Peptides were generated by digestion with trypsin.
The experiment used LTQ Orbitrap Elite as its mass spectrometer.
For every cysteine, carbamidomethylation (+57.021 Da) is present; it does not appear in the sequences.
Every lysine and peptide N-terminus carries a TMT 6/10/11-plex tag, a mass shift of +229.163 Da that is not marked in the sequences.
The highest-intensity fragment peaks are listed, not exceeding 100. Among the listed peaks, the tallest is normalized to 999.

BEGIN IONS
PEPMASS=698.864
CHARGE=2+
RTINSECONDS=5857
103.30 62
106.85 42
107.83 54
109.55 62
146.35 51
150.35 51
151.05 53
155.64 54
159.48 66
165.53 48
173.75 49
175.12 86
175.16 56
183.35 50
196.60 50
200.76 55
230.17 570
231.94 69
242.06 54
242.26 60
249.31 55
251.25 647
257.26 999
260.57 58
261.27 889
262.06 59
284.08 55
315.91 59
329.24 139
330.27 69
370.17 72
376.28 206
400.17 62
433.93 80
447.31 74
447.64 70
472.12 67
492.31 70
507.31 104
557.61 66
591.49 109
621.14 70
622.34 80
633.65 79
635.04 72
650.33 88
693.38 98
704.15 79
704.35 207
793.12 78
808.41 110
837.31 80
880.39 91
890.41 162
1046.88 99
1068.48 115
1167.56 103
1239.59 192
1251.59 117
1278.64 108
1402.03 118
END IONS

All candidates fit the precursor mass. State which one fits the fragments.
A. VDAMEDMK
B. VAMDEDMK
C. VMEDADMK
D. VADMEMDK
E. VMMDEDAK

C. The b and y ion matches total 6 for A, 6 for B, 9 for C, 4 for D and 4 for E.

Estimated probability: 99%
Assignments:
376.28 → y1
507.31 → y2
622.34 → y3
693.38 → y4
808.41 → y5
1068.48 → y7
329.24 → b1
704.35 → b4
890.41 → b6
230.17 → cleaved tag